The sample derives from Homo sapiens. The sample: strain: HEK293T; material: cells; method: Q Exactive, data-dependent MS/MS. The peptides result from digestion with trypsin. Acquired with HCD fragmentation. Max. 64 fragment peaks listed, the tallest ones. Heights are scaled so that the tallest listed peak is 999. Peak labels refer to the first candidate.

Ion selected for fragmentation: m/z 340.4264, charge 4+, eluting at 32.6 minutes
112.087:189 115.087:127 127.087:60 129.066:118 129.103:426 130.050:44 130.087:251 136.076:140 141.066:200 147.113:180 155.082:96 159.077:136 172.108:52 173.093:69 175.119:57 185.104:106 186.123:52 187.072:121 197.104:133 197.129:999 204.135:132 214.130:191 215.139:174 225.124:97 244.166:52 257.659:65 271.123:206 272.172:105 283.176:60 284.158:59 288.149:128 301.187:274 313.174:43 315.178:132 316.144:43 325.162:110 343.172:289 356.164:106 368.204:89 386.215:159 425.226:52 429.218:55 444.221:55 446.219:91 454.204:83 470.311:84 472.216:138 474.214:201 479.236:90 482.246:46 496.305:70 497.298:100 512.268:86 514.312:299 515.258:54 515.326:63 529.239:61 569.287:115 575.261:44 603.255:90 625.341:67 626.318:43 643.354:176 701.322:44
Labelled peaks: y1 at 147.113, y2 at 204.135, y3 at 301.187, y5 at 514.312, y5 2+ at 257.659, y5 3+ at 172.108, y6 at 643.354, y1-H2O at 129.103, y1-NH3 at 130.087, y2-H2O at 186.123, y3-H2O at 283.176, y3-NH3 at 284.158, y6-H2O at 625.341, y6-H2O 2+ at 313.174, b2-H2O at 225.124, b3-H2O at 356.164, b4-H2O at 512.268, b5-H2O at 569.287, a2 at 215.139, int. RGE-H2O at 325.162, int. RGE at 343.172, int. GRPG at 368.204, int. RGEE at 472.216, int. MRGE at 474.214, imm R-NH3 at 112.087
Top hit: ELMRGEEGRPGK 0.90
Calculated monoisotopic mass: 1357.6772 Da
Precursor mass error: -0.5 ppm
Matched intensity: 45%
Bond coverage: 5 of 11
From protein: Chromodomain-helicase-DNA-binding protein 4 (CHD4, Q14839)
Protein's organism: Homo sapiens